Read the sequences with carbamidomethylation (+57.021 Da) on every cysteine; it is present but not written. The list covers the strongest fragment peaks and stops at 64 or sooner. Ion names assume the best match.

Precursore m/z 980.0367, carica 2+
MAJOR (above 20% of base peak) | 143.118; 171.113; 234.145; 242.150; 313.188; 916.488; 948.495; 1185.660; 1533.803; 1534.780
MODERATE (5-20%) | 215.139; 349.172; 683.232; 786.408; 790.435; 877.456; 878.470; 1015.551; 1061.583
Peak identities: 313.188 b4 | 242.150 b3 | 234.145 y2 | 171.113 b2 | 143.118 a2 | 948.495 y9 | 1533.803 y14 | 1061.583 y10 | 349.172 y3 | 877.456 y8 | 215.139 int IT | 790.435 y7
Candidates, best first:
- AVAAITEELLASAKEIDSK (near certain)
Mods: none; Error: +0.8 ppm; Matched intensity: 70%; Bond coverage: 10 of 18; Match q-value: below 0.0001; Order not fixed by the main ion series: A1-V2, T6-L9, A13-I16, S18-K19

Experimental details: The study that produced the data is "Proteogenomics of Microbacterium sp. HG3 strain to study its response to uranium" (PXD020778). Organism: Microbacterium sp. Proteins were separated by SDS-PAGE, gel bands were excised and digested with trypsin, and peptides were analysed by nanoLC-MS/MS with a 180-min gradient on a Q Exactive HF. The sample: strain: HG3. The digesting enzyme was trypsin. Mass spectrometer used: Q Exactive HF.